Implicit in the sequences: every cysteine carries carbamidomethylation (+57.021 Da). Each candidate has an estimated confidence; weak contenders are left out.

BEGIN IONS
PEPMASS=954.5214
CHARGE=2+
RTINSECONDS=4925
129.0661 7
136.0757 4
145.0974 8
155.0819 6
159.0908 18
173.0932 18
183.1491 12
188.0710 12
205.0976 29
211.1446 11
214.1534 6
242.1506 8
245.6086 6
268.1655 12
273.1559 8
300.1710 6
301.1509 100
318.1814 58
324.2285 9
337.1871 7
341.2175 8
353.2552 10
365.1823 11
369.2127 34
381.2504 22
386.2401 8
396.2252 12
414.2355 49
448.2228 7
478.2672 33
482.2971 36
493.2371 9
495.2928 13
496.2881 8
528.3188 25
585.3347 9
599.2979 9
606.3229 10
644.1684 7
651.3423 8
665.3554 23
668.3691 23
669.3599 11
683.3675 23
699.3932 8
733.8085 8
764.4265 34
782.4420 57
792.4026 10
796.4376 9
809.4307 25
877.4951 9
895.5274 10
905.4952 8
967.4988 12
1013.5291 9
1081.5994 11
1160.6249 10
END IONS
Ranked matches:
  TAQLPTAVLWQNGPLLW - 0.99
Modified residues: none; Formula: C91H138N22O23; Precursor error: -1.2 ppm; Share of listed intensity explained: 67%; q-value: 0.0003; Neutral mass: 1907.028 Da; Cleavage: one end was not made by the enzyme; Order not fixed by the main ion series: T1-A2, P5-A7, Q11-N12, P14-L15
Assigned peaks: {"205.0976": "y(1)+ +W", "318.1814": "y(2)+ +L", "528.3188": "y(4)+ +PL", "585.3347": "y(5)+ +G", "1013.5291": "y(8)+ +WQN", "173.0932": "b(2)+ +TA", "301.1509": "b(3)+ +Q", "414.2355": "b(4)+ +L", "683.3675": "b(7)+ +PTA", "782.4420": "b(8)+ +V", "895.5274": "b(9)+ +L", "1081.5994": "b(10)+ +W", "300.1710": "y(2)-H2O+", "155.0819": "b(2)-H2O+", "396.2252": "b(4)-H2O+", "764.4265": "b(8)-H2O+", "145.0974": "a(2)+", "273.1559": "a(3)+", "386.2401": "a(4)+", "183.1491": "int. LP-CO", "211.1446": "int. LP", "214.1534": "int. QL-CO", "242.1506": "int. QL", "268.1655": "int. GPL", "324.2285": "int. PLL", "369.2127": "int. PTAV", "381.2504": "int. GPLL", "482.2971": "int. PTAVL", "159.0908": "imm. W"}

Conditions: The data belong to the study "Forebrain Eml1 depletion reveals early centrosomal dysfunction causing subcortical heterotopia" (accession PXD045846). Sample organism: Mus musculus. Sample conditions: strain: Neuro2A; material: cells; genotype: BioID-EML1 T243A mutant; treatment: biotin; dose: 0.05 mM; extract: streptavidin pull-down of biotinylated proteins. The peptides come from proteins digested with trypsin. MS instrument: Q Exactive | fragmentation: HCD.